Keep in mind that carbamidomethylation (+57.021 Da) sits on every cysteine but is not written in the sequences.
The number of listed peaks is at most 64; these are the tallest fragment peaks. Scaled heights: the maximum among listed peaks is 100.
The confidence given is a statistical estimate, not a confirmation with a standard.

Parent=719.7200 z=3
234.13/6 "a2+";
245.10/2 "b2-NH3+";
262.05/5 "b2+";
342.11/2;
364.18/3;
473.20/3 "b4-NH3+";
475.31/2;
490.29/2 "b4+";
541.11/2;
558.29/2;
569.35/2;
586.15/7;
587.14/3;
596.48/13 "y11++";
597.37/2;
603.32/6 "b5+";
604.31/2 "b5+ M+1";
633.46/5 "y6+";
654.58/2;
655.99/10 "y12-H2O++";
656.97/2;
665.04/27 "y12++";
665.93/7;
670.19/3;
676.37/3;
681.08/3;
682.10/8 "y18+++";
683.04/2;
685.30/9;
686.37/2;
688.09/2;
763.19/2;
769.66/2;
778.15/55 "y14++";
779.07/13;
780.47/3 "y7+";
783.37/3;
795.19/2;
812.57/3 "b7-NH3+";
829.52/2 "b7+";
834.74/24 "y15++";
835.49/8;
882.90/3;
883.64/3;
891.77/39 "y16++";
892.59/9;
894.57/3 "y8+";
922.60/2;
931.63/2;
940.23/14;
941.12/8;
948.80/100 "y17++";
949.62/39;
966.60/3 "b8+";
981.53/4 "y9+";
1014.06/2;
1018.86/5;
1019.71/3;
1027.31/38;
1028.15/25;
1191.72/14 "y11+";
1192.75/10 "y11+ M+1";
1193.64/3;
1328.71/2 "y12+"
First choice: NFNNLIIHPLSNFSAQSIK (99%)
Precursor error: +0.2 ppm
Matched intensity: 59%
From protein: Uncharacterized protein (mhp493, Q600G2)
Organism: Mesomycoplasma hyopneumoniae
Precursor neutral mass: 2156.138 Da

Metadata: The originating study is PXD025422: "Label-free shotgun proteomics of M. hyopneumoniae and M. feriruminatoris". The study covers Mesomycoplasma hyopneumoniae 232 and Mycoplasma feriruminatoris. The sample: strain: 232; material: cells; medium: Hayflick medium without glucose with 0.5% sodium pyruvate; time: 48 h growth. The proteins had been digested by trypsin. MS instrument: LTQ Orbitrap Velos | fragmentation: CID. The fragment scans are low resolution (about ±0.5 m/z).